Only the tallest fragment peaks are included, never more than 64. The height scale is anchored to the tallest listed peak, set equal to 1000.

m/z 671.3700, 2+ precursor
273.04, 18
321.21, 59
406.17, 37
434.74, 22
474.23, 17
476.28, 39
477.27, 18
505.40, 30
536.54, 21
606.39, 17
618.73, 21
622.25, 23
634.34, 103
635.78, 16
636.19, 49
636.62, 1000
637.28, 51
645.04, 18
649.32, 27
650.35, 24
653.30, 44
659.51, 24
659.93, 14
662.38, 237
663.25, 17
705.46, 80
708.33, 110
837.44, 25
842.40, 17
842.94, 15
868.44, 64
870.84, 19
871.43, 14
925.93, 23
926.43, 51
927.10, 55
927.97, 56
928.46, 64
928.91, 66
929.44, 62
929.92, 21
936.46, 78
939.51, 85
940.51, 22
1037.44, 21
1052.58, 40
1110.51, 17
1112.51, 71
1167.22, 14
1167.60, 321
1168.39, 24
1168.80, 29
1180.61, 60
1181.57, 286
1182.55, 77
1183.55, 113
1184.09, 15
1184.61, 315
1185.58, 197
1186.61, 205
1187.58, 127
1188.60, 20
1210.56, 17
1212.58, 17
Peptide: (tmtpro)-TVEAYAIDR
Match confidence: near certain, 99%
Matched intensity: 27%
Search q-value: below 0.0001
Observed mass: 1340.725 Da
Fragment annotation: 637.28 y5 | 708.33 y6 | 837.44 y7 | 936.46 y8 | 406.17 b1 | 505.40 b2 | 634.34 b3 | 705.46 b4 | 868.44 b5 | 939.51 b6 | 1052.58 b7 | 1167.60 b8 | 606.39 a3 | 662.38 precursor-H2O^2 | 940.51 b6 isotope

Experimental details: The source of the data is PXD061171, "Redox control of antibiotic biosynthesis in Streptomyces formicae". Sample organism: Streptomyces formicae. Recorded for this sample: material: whole-cell biomass; medium: SFM agar; time: 5 days growth. Protein digestion was performed with trypsin. Instrument: Orbitrap Eclipse (fragmentation by CID). Expect fragment mass errors of up to 0.5 m/z.